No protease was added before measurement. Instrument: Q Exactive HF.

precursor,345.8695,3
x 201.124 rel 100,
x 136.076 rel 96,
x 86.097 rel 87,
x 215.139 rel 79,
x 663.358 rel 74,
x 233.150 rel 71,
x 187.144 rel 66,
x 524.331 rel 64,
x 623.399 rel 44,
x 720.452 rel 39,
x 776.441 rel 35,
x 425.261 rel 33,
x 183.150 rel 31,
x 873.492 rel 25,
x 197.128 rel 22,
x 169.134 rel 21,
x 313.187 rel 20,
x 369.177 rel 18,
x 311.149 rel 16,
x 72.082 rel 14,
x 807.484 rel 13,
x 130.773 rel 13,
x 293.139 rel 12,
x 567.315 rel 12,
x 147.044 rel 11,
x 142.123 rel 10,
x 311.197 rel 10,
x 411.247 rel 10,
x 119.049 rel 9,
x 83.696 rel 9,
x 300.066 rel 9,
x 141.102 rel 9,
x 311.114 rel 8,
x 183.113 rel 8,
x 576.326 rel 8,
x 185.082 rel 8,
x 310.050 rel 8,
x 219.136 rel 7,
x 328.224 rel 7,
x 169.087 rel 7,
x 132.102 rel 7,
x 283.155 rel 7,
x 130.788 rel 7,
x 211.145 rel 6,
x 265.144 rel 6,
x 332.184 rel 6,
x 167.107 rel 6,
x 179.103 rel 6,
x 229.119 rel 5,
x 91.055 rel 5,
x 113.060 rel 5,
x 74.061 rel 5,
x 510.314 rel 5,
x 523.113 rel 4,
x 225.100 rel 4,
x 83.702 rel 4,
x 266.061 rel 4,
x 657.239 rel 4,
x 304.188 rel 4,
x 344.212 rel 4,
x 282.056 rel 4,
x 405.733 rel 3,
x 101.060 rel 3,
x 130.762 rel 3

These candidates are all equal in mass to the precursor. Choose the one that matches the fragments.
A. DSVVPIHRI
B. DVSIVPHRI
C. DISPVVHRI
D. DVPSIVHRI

Option C. Matches among the b and y ions: 2 for A, 4 for B, 7 for C and 4 for D.

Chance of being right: 99%
Identified fragments:
* 201.124 = a(2)
* 86.097 = imm(L/I)
* 524.331 = y(4)
* 623.399 = y(5)
* 720.452 = y(6)
* 425.261 = y(3)
* 72.082 = imm(V)
* 807.484 = y(7)
* 132.102 = y(1)
* 229.119 = b(2)